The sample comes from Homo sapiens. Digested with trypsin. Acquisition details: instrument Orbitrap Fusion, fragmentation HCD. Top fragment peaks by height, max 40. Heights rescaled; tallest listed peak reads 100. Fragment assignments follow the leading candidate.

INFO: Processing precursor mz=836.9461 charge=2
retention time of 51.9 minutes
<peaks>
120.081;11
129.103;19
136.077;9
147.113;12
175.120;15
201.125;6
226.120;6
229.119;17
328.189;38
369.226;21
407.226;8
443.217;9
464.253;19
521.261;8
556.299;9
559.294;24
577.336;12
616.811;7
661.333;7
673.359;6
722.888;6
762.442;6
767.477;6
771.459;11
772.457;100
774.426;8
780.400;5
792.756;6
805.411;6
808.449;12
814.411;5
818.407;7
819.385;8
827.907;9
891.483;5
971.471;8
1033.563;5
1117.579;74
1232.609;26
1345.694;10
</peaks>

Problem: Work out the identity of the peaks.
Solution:
129.103 y1-H2O
147.113 y1
201.125 a2
229.119 b2
328.189 b3
443.217 internal-DVLD
521.261 y5
556.299 b5
559.294 y10²⁺
616.811 y11²⁺
673.359 y12²⁺
722.888 y13²⁺
762.442 y7
780.400 y14²⁺
891.483 y8
1117.579 y10
1232.609 y11
1345.694 y12

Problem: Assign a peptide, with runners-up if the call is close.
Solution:
1. IDVLDPEELKSESAK [0.90]

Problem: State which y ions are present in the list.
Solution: y1, y5, y7, y8, y10, y11, y12, y13 and y14.

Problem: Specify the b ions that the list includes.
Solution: b2, b3 and b5.